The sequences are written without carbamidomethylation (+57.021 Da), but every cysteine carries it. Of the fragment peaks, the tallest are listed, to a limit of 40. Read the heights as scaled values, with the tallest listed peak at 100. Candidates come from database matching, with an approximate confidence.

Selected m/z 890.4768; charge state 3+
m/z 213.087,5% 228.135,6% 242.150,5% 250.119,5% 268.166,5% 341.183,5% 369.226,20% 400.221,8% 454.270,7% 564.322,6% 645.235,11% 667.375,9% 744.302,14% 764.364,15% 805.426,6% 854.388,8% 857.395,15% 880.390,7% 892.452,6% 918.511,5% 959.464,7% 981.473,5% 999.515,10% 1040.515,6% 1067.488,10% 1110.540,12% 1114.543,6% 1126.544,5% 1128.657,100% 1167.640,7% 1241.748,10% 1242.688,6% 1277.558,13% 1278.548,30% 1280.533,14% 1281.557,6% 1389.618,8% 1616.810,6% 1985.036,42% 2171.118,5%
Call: TAINVSVPSEESDVIPIIAEHVPPR - fairly high, 90%
Protein: Titin isoform X1 (ttn.2, A0AC58GHF7) | Species: Danio rerio
Marked peaks:
m/z 369.23: y(3) +PPR
m/z 805.43: y(7)
m/z 918.51: y(8) +I
m/z 1128.66: y(10) +PI
m/z 1241.75: y(11) +I
m/z 1985.04: y(18)
m/z 2171.12: y(20) +SV
m/z 400.22: b(4)
m/z 892.45: y(16)-17(2+)
m/z 268.17: b(3)-18
m/z 667.38: b(7)-18
m/z 981.47: b(10)-17
m/z 1110.54: b(11)-17
m/z 228.14: int IN
m/z 645.24: int PSEESD

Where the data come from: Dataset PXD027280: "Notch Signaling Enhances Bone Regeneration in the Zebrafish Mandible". The sample originates from Danio rerio. Conditions of this sample: material: regenerating mandible tissue. Proteolysis was carried out with trypsin. Instrument used: Q Exactive HF. These are deconvoluted peaks, so an ion of higher charge, the precursor included, can appear at its 1+ m/z.